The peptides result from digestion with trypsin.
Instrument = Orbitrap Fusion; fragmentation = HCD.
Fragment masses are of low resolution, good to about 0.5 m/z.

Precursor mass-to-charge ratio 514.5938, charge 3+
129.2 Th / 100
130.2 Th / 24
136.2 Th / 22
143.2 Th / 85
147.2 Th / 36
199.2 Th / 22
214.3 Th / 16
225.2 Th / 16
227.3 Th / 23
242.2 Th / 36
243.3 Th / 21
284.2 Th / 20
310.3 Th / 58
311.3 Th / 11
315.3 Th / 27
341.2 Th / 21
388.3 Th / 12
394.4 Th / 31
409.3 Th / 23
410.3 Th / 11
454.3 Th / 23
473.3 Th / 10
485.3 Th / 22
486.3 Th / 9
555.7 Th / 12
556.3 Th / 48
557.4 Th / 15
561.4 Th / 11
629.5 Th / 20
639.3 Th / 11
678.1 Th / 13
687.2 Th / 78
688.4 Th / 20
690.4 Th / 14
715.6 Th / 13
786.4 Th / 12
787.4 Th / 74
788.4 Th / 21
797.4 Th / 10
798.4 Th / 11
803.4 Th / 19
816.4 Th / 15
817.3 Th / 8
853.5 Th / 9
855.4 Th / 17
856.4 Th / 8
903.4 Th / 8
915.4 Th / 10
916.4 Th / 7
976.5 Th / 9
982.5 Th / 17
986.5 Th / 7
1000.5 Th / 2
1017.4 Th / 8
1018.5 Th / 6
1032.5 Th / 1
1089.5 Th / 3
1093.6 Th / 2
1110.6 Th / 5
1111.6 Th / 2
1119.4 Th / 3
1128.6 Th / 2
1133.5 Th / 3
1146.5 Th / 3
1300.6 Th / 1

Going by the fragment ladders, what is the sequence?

The precursor has m/z 514.5938 and charge 3+, which gives a neutral mass of 1540.760 Da.

y series | from C-terminus | start H2O + H+ (19.018):
y1 147.2: +128.2 = K/Q
y2 310.3: +163.1 = Y
y3 409.3: +99.0 = V
y4 556.3: +147.0 = F
y6 816.4: +260.1 = a gap that may be E + M, or F + L/I, or L/I + M(+15.99), or P + Y (this step gives no order)
y7 903.4: +87.0 = S
y? 1017.4: +114.0 = tentatively N, or G + G
y? 1146.5: +129.1 = E
y? 1300.6: +154.1 = a gap that may be G + P (this step gives no order)
Gap from the last y ion to MH+: 241.2 = a gap that may be K/Q + L/I (this step gives no order)

b ladder, read from the N-terminal end, beginning with a proton (1.007):
b2 242.2: +241.2 = a gap that may be K/Q + L/I (this step gives no order)
b? 639.3: +397.1 = a gap that this step does not resolve
b? 855.4: +216.1 = a gap that may be C + L/I, or D + T, or E + S (this step gives no order)
b? 986.5: +131.1 = M
b? 1133.5: +147.0 = F
Difference between MH+ less water and the last b ion: 390.3 = a gap that this step does not resolve

Between the cleavages of b 855.4 and y 816.4, by the precursor mass: 129.0 = E

From these steps alone: <241.2><154.1>E<114.0>SEMFVY(K/Q).

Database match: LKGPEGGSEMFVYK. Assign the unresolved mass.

Gap 241.2 -> LK (241.179)
Gap 154.1 -> GP (154.074)
Gap 114.0 -> GG (114.043)
Calculated mass 1540.760 Da; observed 1540.760 Da.

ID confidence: very strong
Matched peaks: 147.2 y(1); 310.3 y(2); 409.3 y(3); 556.3 y(4); 816.4 y(6); 903.4 y(7); 1017.4 y(9); 1146.5 y(10); 1300.6 y(12); 242.2 b(2); 639.3 b(7); 855.4 b(9); 986.5 b(10); 1133.5 b(11); 129.2 y(1)-H2O; 798.4 y(6)-H2O; 1000.5 y(9)-NH3; 1128.6 y(10)-H2O; 225.2 b(2)-NH3; 214.3 a(2); 136.2 imm(Y); 557.4 y(4) isotope; 817.3 y(6) isotope; 856.4 b(9) isotope; 1018.5 y(9) isotope